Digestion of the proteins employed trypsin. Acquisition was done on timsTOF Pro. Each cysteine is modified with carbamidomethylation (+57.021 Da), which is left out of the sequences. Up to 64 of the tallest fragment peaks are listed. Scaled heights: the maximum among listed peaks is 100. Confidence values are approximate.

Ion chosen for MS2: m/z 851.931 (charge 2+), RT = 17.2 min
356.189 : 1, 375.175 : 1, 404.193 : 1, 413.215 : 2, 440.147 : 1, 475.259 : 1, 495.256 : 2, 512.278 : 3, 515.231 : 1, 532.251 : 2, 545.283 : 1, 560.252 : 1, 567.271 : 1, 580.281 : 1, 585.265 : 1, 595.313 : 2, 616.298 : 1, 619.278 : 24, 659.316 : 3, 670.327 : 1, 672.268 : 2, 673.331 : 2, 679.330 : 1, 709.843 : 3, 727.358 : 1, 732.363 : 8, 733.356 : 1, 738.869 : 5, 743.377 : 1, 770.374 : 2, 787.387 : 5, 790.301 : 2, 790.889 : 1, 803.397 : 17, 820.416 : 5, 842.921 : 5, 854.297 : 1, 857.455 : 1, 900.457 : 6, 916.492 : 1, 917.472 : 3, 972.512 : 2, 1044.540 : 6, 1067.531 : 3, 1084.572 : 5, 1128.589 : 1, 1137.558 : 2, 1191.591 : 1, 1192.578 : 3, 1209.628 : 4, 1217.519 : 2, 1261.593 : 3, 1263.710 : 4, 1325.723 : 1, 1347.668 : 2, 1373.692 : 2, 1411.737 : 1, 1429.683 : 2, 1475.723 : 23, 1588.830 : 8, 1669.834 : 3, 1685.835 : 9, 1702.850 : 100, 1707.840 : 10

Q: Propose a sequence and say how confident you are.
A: NIGAGVM(ox)QIAISQDNR (almost certain)

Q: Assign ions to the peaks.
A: 356.189 = b4 | 404.193 = y3 | 413.215 = b5 | 495.256 = b6-NH3 | 512.278 = b6 | 515.231 = y4-NH3 | 532.251 = y4 | 619.278 = y5 | 659.316 = b7 | 709.843 = y13++ | 732.363 = y6 | 787.387 = b8 | 803.397 = y7 | 842.921 = precursor-H2O++ | 900.457 = b9 | 916.492 = y8 | 1044.540 = y9 | 1084.572 = b11 | 1191.591 = y10 | 1347.668 = y12 | 1475.723 = y14 | 1588.830 = y15 | 1702.850 = precursor

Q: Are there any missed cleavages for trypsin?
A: None were missed.